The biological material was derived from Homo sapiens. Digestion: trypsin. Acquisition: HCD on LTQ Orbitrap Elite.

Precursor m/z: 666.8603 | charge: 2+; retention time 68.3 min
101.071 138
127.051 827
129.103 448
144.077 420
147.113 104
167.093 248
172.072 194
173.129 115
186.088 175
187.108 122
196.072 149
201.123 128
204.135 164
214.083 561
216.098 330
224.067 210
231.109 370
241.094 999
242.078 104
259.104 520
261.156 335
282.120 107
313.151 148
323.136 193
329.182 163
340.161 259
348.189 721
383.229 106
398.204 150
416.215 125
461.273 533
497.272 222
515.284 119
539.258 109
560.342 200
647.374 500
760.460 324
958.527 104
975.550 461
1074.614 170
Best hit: [Carbamidomethyl]-NSVSQISVLSGGK
Chance of being right: 0.85
Mods: carbamidomethylation on the N-terminus
Elemental formula: C55H97N17O21
Calculated monoisotopic mass: 1331.7045 Da
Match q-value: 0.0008
From protein: Actin-related protein 2/3 complex subunit 1B (ARPC1B, O15143)
Protein positions: 327-339
Measured neutral mass: 1331.706 Da
Residues whose order the peaks leave open: S4-Q5
Ion assignments: 101.071 -> immonium Q | 129.103 -> y1-H2O | 144.077 -> a1 | 147.113 -> y1 | 172.072 -> b1 | 173.129 -> int. IS-CO | 187.108 -> y2-NH3 | 201.123 -> int. IS | 204.135 -> y2 | 216.098 -> int. SQ | 231.109 -> a2 | 241.094 -> b2-H2O | 242.078 -> b2-NH3 | 259.104 -> b2 | 261.156 -> y3 | 329.182 -> int. SQI | 340.161 -> b3-H2O | 348.189 -> y4 | 416.215 -> int. SQIS | 461.273 -> y5 | 560.342 -> y6 | 647.374 -> y7 | 760.460 -> y8 | 958.527 -> y10-NH3 | 975.550 -> y10 | 1074.614 -> y11